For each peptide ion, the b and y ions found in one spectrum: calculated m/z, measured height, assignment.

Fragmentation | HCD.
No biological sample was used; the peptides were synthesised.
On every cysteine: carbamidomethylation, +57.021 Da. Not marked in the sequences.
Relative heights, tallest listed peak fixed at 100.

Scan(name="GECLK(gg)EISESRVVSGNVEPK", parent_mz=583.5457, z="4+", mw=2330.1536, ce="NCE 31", mzs=[944.451,936.495,930.449,831.367,815.426,750.904,730.373,715.704,702.324,694.362,662.360,650.846,643.341,624.666,586.320,472.277,460.186,416.187,373.208,365.690,347.102,244.166,187.108,187.071,147.113], intensities=[3.0,7.0,4.0,18.0,30.0,29.0,10.0,7.0,7.0,100.0,3.0,19.0,4.0,6.0,19.0,3.0,5.0,2.0,2.0,2.0,17.0,52.0,2.0,14.0,9.0], label=["b7","y16²⁺","b16²⁺","b6","y15²⁺","y14²⁺","y7","y18³⁺","b5","y13²⁺","y17³⁺","y12²⁺","y6","y16³⁺","y5","y4","b4","b6²⁺","y3","y7²⁺","b3","y2","y3²⁺","b2","y1"])

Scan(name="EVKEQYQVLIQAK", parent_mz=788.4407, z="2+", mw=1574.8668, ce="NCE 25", mzs=[1429.769,1358.731,1347.763,1230.673,1219.668,1117.589,1090.625,1004.505,962.567,905.436,799.504,777.378,723.919,715.388,679.869,674.385,671.445,614.314,572.377,559.298,502.756,486.256,459.293,357.213,346.208,229.118,218.150,147.113], intensities=[2.0,7.0,9.0,17.0,53.0,11.0,28.0,9.0,37.0,4.0,17.0,6.0,32.0,4.0,2.0,100.0,13.0,10.0,21.0,5.0,1.0,17.0,22.0,7.0,35.0,3.0,22.0,10.0], label=["b12","b11","y11","b10","y10","b9","y9","b8","y8","b7","y7","b6","y12²⁺","b12²⁺","b11²⁺","y11²⁺","y6","b5","y5","b9²⁺","b8²⁺","b4","y4","b3","y3","b2","y2","y1"])

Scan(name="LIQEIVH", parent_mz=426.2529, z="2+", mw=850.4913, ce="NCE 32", mzs=[738.414,625.330,497.272,484.277,369.711,368.229,355.234,255.145,227.175,156.077], intensities=[9.0,30.0,16.0,6.0,2.0,18.0,2.0,55.0,13.0,100.0], label=["y6","y5","y4","b4","y6²⁺","y3","b3","y2","b2","y1"])

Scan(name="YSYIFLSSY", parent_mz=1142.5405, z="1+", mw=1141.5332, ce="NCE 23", mzs=[979.477,961.467,892.445,874.435,787.403,729.382,674.318,616.298,527.250,469.229,414.166,356.145,269.113,251.103,182.081], intensities=[3.0,29.0,10.0,45.0,100.0,16.0,83.0,62.0,38.0,9.0,26.0,13.0,3.0,3.0,1.0], label=["y8","b8","y7","b7","b6","y6","b5","y5","b4","y4","b3","y3","y2","b2","y1"])

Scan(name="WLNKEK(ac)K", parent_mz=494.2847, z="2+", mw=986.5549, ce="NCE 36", mzs=[841.457,801.483,688.399,574.356,446.261,414.214,401.245,344.703,317.218,287.682,147.113], intensities=[3.0,56.0,94.0,31.0,39.0,4.0,12.0,8.0,100.0,1.0,26.0], label=["b6","y6","y5","y4","y3","b3","y6²⁺","y5²⁺","y2","y4²⁺","y1"])